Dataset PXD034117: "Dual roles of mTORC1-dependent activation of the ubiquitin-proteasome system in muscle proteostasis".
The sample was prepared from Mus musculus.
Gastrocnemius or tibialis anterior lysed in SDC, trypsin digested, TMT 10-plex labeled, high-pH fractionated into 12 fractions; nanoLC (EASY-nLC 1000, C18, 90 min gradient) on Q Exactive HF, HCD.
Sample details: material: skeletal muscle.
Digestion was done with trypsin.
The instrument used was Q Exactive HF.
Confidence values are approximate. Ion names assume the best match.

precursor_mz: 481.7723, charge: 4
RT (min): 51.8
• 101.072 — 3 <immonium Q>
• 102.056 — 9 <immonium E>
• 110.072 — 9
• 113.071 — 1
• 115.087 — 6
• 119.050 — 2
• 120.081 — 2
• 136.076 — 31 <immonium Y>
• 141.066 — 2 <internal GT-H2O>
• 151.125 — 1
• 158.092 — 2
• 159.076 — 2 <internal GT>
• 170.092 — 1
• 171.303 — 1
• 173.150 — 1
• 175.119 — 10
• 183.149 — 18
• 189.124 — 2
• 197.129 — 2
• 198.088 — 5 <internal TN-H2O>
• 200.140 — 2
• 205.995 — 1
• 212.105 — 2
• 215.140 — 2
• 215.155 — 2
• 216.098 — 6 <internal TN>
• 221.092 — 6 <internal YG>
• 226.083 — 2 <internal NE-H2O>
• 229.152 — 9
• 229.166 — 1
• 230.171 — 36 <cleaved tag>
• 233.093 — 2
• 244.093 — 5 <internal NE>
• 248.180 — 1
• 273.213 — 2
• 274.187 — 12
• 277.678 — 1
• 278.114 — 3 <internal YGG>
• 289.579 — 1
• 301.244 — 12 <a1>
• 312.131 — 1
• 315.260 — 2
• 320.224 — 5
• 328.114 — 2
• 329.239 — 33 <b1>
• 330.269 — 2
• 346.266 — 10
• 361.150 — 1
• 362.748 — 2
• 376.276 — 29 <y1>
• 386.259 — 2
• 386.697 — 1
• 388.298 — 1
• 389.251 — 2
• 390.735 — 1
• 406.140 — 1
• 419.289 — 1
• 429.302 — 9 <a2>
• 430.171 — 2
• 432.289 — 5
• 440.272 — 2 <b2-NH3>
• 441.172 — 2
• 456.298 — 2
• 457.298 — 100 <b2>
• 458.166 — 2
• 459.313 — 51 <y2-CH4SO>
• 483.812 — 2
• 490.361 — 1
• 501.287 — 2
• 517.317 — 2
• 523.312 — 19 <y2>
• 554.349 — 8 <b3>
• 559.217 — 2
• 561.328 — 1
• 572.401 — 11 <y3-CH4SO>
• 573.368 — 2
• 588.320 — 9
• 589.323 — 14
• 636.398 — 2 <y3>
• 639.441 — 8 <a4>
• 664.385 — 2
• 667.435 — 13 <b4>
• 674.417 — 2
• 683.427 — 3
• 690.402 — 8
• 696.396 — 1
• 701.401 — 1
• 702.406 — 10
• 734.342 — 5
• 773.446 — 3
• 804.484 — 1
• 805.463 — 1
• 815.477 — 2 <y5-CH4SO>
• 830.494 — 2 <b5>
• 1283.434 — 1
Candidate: (+229.16)-VQPIYGGTNEIM(+15.99)K(+229.16)
Match probability: 0.99
Elemental formula: C80[13C]8H144N18[15N]2O25S
Theoretical neutral mass: 1923.0541 Da
Explained intensity: 66%
Backbone bonds with an ion: 8 of 12
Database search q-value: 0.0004
Protein match: Long-chain specific acyl-CoA dehydrogenase, mitochondrial (Acadl, P51174)
Species: Mus musculus